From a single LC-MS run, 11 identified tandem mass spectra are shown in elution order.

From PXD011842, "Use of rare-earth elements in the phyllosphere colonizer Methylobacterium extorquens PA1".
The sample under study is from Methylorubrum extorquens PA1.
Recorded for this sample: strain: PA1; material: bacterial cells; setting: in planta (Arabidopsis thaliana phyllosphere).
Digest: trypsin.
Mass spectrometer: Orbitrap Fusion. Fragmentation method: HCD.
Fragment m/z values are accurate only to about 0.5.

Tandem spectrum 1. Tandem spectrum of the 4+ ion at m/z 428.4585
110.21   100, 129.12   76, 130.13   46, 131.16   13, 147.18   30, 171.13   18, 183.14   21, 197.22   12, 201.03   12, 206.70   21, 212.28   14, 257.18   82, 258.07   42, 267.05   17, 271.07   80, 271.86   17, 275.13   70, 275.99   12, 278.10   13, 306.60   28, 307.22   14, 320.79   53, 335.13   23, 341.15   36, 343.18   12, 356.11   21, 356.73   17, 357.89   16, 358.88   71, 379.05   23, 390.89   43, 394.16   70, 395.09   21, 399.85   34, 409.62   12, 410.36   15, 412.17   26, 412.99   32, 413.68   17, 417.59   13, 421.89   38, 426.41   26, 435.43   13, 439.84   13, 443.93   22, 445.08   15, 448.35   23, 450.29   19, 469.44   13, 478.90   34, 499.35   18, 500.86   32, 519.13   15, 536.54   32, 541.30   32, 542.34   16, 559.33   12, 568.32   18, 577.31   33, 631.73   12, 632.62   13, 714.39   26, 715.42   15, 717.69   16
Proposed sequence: HHHEVASAQHELGMK (high, 99%)
Modifications: none; Monoisotopic mass: 1709.8056 Da; Mass error: -0.4 ppm; Matched intensity: 53%; From protein: Glutamine synthetase (glnA, A0A1S1P5A7); Organism: Methylorubrum extorquens; Neutral mass: 1709.805 Da
Assignments:
110.21 imm(H)
129.12 y1-18
147.18 y1
206.70 b3^2
271.07 b4^2
275.13 b2
278.10 y2
320.79 b5^2
335.13 y3
390.89 y11^3 or b7-18^2
394.16 b3-18
395.09 b3-18 isotope
399.85 b7^2
412.17 b3
421.89 y7^2
426.41 b8-18^2
435.43 b8^2
448.35 y4
499.35 b9^2
500.86 y9^2
536.54 y10^2
541.30 b4
577.31 y5
714.39 y6
715.42 y6 isotope

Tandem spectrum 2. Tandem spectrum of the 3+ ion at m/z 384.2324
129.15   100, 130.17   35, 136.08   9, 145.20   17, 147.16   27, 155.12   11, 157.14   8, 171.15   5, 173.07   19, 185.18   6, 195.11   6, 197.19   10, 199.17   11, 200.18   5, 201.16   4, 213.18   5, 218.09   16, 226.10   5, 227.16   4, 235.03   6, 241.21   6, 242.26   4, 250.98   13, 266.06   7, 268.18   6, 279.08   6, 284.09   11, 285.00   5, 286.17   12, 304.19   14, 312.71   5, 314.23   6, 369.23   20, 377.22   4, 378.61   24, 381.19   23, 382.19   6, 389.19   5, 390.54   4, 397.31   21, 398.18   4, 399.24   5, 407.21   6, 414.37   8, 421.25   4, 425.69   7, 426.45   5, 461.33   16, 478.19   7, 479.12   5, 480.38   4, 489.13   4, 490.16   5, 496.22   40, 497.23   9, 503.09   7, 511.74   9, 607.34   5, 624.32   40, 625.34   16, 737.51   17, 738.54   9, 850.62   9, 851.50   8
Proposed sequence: KTALIKDYAK (high, 99%)
Modifications: none; Monoisotopic mass: 1149.6758 Da; Mass error: -0.3 ppm; Matched intensity: 60%; From protein: Small ribosomal subunit protein uS15 (rpsO, A9W8P9); Organism: Methylorubrum extorquens; Neutral mass: 1149.675 Da
Assignments:
129.15 y1-18
136.08 imm(Y)
147.16 y1
218.09 y2
284.09 b3-17 or y7^3
312.71 y5^2
369.23 y6^2
378.61 p-18^3
381.19 y3
382.19 y3 isotope
397.31 b4-17
398.18 b4-17 isotope
414.37 b4
425.69 y7^2
461.33 y8^2
478.19 y4-18
496.22 y4
497.23 y4 isotope
511.74 y9^2
607.34 y5-17
624.32 y5
625.34 y5 isotope
737.51 y6
738.54 y6 isotope
850.62 y7

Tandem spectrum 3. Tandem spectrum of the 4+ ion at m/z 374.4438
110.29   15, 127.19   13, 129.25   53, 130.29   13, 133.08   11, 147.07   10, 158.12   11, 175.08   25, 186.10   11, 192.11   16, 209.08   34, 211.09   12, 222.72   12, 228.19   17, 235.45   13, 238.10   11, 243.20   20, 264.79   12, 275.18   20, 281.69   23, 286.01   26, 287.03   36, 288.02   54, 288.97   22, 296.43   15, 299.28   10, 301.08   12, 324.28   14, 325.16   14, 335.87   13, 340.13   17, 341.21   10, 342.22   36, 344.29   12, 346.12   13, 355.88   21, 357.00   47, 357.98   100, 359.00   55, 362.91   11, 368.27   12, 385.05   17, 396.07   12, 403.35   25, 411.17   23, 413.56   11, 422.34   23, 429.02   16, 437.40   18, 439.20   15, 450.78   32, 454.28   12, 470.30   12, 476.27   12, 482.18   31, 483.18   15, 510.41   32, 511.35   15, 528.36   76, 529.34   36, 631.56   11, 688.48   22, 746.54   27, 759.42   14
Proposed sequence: AHSDALGPDEVKGAK (high, 99%)
Modifications: none; Monoisotopic mass: 1493.7474 Da; Mass error: -0.9 ppm; Matched intensity: 14%; From protein: Transketolase (tkt, A0AAX3WE77); Organism: Methylorubrum extorquens; Neutral mass: 1493.746 Da
Assignments:
147.07 y1
209.08 b2
275.18 y3
403.35 y4
411.17 b4
422.34 y8^2
450.78 y9^2
482.18 b5

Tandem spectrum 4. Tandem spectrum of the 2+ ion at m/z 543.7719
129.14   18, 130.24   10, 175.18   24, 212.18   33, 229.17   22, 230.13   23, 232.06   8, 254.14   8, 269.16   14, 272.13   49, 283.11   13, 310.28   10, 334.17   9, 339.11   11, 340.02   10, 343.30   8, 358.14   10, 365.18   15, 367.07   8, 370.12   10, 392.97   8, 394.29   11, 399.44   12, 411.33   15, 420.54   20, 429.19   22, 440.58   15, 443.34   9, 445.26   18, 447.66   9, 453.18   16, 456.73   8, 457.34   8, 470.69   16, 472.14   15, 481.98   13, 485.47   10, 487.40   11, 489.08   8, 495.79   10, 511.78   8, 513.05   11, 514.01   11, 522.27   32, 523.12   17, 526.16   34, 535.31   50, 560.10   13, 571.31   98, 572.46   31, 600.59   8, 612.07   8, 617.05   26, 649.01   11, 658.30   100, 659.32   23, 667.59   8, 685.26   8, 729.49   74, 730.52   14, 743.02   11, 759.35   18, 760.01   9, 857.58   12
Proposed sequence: AGTQASPAMPR (high, 99%)
Modifications: none; Monoisotopic mass: 1085.5288 Da; Mass error: +0.4 ppm; Matched intensity: 46%; Neutral mass: 1085.529 Da
Assignments:
129.14 b2
175.18 y1
212.18 b3-18
230.13 b3
254.14 y2-18
272.13 y2
358.14 b4
365.18 y7^2
429.19 b5
571.31 y5
572.46 y5 isotope
658.30 y6
659.32 y6 isotope
729.49 y7
730.52 y7 isotope
857.58 y8

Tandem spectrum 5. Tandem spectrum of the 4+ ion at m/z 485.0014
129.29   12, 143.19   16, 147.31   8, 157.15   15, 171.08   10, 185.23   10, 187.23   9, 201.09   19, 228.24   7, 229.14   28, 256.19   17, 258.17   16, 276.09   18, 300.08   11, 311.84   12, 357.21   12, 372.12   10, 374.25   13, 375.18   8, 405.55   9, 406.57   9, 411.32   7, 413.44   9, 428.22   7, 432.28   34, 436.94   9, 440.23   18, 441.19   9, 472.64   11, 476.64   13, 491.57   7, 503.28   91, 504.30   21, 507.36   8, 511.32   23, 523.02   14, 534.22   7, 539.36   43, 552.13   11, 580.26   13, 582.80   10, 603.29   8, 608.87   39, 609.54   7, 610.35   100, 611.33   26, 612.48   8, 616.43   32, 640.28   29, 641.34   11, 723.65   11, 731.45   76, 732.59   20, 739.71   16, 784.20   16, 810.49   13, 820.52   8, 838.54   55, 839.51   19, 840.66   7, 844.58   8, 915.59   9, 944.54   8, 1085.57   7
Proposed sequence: LSGLDDRDLAAAVEHQAR (high, 99%)
Modifications: none; Monoisotopic mass: 1935.9763 Da; Mass error: +0.1 ppm; Matched intensity: 24%; From protein: 2-octaprenyl-6-methoxyphenol hydroxylase (FAD-dependent oxidoreductase) (TK0001_1591, A0A2N9ALL5); Organism: Methylorubrum extorquens; Neutral mass: 1935.976 Da
Assignments:
157.15 y1-18
201.09 b2
228.24 y2-18
229.14 y2-17
256.19 y4^2
258.17 b3
357.21 y3-17
374.25 y3
436.94 b8^2
476.64 y9^2
511.32 y4
608.87 y17^3
640.28 y5
641.34 y5 isotope
784.20 y14^2
810.49 y7

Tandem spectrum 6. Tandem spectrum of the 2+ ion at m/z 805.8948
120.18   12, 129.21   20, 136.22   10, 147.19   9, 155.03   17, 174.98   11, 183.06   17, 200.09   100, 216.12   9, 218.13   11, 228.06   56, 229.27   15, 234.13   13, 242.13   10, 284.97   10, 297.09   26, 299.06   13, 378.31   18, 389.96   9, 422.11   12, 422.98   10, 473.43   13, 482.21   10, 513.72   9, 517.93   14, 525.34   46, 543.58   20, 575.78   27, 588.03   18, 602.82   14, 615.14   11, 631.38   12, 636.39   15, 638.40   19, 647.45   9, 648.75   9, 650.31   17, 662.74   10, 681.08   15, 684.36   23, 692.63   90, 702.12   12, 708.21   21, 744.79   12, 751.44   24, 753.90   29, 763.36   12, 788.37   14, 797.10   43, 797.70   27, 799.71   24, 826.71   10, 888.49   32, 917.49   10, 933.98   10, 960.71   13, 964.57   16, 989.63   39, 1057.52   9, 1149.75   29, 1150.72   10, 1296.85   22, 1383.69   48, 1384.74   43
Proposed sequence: NISFC[Carbamidomethyl]THLLFC[Carbamidomethyl]AK (high, 99%)
Modifications: carbamidomethylation on C5 and carbamidomethylation on C11; Monoisotopic mass: 1609.7745 Da; Mass error: +0.3 ppm; Matched intensity: 53%; Neutral mass: 1609.775 Da
Assignments:
120.18 imm(F)
129.21 y1-18
147.19 y1
200.09 a2
218.13 y2
228.06 b2
297.09 b3-18
378.31 y3
525.34 y4
638.40 y5
692.63 y11^2
751.44 y6
797.10 p-18^2
888.49 y7
989.63 y8
1149.75 y9
1150.72 y9 isotope
1296.85 y10
1383.69 y11
1384.74 y11 isotope

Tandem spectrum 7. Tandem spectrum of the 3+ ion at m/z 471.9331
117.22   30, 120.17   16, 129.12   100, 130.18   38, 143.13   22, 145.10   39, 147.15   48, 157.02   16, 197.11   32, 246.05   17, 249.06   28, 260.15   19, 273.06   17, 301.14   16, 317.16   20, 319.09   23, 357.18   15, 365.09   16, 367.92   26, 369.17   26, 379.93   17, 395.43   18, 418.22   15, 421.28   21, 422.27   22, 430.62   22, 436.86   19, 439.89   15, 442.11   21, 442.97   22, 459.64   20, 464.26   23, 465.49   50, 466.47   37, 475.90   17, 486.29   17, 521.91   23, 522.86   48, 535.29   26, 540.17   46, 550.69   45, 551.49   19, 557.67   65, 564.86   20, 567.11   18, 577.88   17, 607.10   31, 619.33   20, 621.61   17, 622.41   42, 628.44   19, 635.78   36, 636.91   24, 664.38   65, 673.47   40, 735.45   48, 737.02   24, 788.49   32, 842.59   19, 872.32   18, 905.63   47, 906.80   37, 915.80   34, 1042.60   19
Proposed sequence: SGGVAHGLLSAFGLK (high, 99%)
Modifications: none; Monoisotopic mass: 1412.7776 Da; Mass error: -0.1 ppm; Matched intensity: 42%; From protein: Adenine deaminase (ade, A0AAX3WAQ3); Organism: Methylorubrum extorquens; Neutral mass: 1412.777 Da
Assignments:
117.22 a2
120.17 imm(F)
129.12 y1-18
145.10 b2
147.15 y1
260.15 y2
301.14 b4
317.16 y3
442.97 y14^3
464.26 y4
475.90 b11^2
521.91 y10^2
535.29 y5
557.67 y11^2
577.88 b13^2
607.10 y12^2
622.41 y6
635.78 y13^2
664.38 y14^2
735.45 y7
905.63 y9
1042.60 y10

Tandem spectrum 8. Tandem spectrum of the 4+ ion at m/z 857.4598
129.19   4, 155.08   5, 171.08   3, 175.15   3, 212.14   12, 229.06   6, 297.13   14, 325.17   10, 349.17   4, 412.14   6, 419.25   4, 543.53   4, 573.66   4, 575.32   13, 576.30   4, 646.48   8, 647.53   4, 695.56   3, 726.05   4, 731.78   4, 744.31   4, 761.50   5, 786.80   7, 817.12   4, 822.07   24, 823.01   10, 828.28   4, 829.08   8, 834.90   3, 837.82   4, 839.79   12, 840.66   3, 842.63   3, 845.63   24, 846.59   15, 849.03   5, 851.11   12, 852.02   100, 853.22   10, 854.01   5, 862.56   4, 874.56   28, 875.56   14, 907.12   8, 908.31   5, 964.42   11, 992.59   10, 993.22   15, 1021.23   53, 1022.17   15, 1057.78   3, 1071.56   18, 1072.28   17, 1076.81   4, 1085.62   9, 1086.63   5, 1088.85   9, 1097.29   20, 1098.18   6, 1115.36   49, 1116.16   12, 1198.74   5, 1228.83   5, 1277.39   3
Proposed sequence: DLAKFEGIPGGISTGGNVAAALELAGRPEFQGKR (high, 99%)
Modifications: none; Monoisotopic mass: 3425.8056 Da; Mass error: +1.3 ppm; Matched intensity: 53%; Neutral mass: 3425.810 Da
Assignments:
175.15 y1
229.06 b2
543.53 b11^2
575.32 b5
576.30 b5 isotope
761.50 b7
822.07 y15^2
852.02 y26^3
874.56 b8
875.56 b8 isotope
907.12 y17^2
964.42 y18^2 or b21^2
992.59 y19^2
1021.23 y20^2
1071.56 y21^2
1085.62 b11
1086.63 b11 isotope
1115.36 y22^2
1198.74 b12
1228.83 y25^2
1277.39 y26^2

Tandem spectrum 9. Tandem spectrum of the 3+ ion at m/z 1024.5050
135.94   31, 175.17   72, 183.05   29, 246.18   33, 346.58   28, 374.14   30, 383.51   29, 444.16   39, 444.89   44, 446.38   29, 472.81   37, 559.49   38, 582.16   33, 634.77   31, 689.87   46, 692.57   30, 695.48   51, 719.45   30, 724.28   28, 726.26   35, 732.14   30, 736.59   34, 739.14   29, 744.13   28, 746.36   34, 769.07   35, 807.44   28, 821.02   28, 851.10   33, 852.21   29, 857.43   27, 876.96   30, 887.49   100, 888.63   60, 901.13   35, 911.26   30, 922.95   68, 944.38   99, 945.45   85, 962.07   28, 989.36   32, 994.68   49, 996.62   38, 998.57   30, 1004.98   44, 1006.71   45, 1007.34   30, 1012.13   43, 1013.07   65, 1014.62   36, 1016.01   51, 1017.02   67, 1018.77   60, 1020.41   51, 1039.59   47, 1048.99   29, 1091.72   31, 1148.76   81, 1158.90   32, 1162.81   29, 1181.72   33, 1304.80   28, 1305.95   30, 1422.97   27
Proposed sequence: ALYPHLDGVTLIENATNTGFGPAC[Carbamidomethyl]NAGAAR (fairly high, 90%)
Modifications: carbamidomethylation on C24; Monoisotopic mass: 3070.4931 Da; Mass error: +0.0 ppm; Matched intensity: 32%; Neutral mass: 3070.493 Da
Assignments:
135.94 imm(Y)
175.17 y1
246.18 y2
374.14 y4
472.81 y10^2
559.49 y6
695.48 b6
719.45 y7
724.28 y15-18^2 or y15-17^2
887.49 y9
888.63 y9 isotope
944.38 y10
1018.77 p-18^3
1091.72 y11
1148.76 y12
1162.81 b11-18
1422.97 b13

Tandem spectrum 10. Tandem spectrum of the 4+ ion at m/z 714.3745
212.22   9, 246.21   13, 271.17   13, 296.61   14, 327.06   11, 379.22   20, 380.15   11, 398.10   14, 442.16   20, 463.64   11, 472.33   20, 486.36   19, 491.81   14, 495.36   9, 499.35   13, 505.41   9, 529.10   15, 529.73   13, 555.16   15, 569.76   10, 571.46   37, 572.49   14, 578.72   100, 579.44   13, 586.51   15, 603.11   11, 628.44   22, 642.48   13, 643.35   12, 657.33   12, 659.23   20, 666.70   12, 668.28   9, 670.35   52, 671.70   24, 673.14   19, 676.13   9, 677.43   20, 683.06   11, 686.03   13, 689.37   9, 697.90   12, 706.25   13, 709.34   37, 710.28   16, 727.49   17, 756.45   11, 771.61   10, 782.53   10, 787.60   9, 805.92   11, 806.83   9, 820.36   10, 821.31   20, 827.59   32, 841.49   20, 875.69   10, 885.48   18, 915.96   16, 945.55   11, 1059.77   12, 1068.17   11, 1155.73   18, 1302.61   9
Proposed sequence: GLHDYTVVTGTGTPDGGAPPYQVVALLR (fairly high, 90%)
Modifications: none; Monoisotopic mass: 2853.4661 Da; Mass error: +1.0 ppm; Matched intensity: 34%; Neutral mass: 2853.469 Da
Assignments:
212.22 b4^2
271.17 y2-17
472.33 y4
571.46 y5
572.49 y5 isotope
578.72 y10^2
642.48 y12^2
670.35 y6
805.92 b17-18^2
827.59 y16^2
841.49 b18-18^2
885.48 b8
1155.73 y10
1302.61 b13

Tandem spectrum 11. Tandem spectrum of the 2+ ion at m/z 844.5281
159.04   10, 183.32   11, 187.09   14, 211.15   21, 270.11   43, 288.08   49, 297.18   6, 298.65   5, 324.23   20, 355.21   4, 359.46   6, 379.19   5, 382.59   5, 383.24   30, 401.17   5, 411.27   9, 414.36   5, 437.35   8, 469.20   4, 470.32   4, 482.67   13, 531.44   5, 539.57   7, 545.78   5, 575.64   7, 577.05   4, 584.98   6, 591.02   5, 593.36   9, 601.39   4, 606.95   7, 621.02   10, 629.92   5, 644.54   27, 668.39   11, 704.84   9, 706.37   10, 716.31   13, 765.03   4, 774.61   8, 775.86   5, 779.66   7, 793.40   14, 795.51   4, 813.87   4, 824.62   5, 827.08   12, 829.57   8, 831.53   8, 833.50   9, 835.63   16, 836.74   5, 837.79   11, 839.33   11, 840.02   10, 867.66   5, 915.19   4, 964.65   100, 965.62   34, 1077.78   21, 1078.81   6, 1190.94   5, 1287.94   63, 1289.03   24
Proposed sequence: SVTLPILPAQPVLAIR (fairly high, 95%)
Modifications: none; Monoisotopic mass: 1687.0396 Da; Mass error: +1.2 ppm; Matched intensity: 63%; From protein: Alpha-2-macroglobulin family protein (KEC54_08140, A0AAX3WL24); Organism: Methylorubrum extorquens; Neutral mass: 1687.042 Da
Assignments:
159.04 a2
187.09 b2
270.11 b3-18 or y2-18
288.08 b3 or y2
359.46 y3
383.24 b4-18
401.17 b4
482.67 y9^2
539.57 y10^2
593.36 b6-18
644.54 y12^2
668.39 y6
706.37 b7-18
793.40 a8
835.63 p-18^2
867.66 y8
964.65 y9
965.62 y9 isotope
1077.78 y10
1078.81 y10 isotope
1190.94 y11
1287.94 y12
1289.03 y12 isotope